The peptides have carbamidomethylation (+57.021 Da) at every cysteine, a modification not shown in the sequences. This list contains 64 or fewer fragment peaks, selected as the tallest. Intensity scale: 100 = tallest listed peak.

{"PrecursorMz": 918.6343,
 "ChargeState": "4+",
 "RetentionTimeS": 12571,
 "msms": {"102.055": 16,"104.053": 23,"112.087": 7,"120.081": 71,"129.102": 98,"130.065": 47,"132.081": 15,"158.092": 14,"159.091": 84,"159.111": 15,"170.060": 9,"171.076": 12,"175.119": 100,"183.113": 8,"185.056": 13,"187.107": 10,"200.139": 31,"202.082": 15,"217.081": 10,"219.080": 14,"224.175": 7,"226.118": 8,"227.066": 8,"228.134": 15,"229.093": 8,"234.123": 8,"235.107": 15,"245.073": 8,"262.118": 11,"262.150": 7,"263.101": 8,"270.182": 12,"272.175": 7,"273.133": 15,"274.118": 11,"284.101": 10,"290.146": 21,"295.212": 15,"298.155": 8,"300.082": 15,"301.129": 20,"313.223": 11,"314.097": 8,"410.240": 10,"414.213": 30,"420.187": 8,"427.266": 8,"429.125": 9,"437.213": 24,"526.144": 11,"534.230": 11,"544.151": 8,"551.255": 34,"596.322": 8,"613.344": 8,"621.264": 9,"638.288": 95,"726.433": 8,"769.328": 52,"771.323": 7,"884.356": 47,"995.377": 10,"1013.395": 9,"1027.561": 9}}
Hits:
#1 AKLNWLSVDFNNWKDWEDDS(+79.97)DEDMSNFDR (low, 55%)
#2 AKLNWLS(+79.97)VDFNNWKDWEDDSDEDMSNFDR (low, 45%)
Same sequence; the site is what is uncertain.
Source protein: Prostaglandin E synthase 3 (PTGES3, Q15185) | Location: 94-122 | Species: Homo sapiens | Precursor neutral mass: 3670.508 Da
Fragment ions, taking the likeliest candidate:
102.055	Imm-E
104.053	Imm-M
112.087	Imm-R-NH3
120.081	Imm-F
158.092	y1-NH3
159.091	Imm-W
159.111	SV-CO internal
175.119	y1
183.113	b2-NH3
187.107	SV internal
200.139	b2
202.082	SN internal
219.080	MS internal
228.134	LN internal
229.093	NN internal
234.123	FN-CO internal
235.107	DF-CO internal
262.118	FN internal
263.101	DF internal
273.133	NW-CO internal
290.146	y2
295.212	b3-H2O
301.129	NW internal
313.223	b3
410.240	b4-NH3
414.213	LNW internal
420.187	y3-NH3
427.266	b4
437.213	y3
534.230	y4-NH3
551.255	y4
596.322	b5-NH3
613.344	b5
621.264	y5-NH3
638.288	y5
726.433	b6
769.328	y6
884.356	y7
1013.395	y8
1027.561	b9

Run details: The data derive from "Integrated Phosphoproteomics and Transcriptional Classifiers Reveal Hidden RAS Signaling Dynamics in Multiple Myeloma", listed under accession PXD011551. Species: Homo sapiens. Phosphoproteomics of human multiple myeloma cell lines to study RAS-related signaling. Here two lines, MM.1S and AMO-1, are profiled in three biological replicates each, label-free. Recorded for this sample: health: multiple myeloma; strain: MM.1S; extract: phosphopeptide enrichment (Fe3+-IMAC). The sample was digested using trypsin. Instrument used: Q Exactive Plus. Fragmentation used: HCD.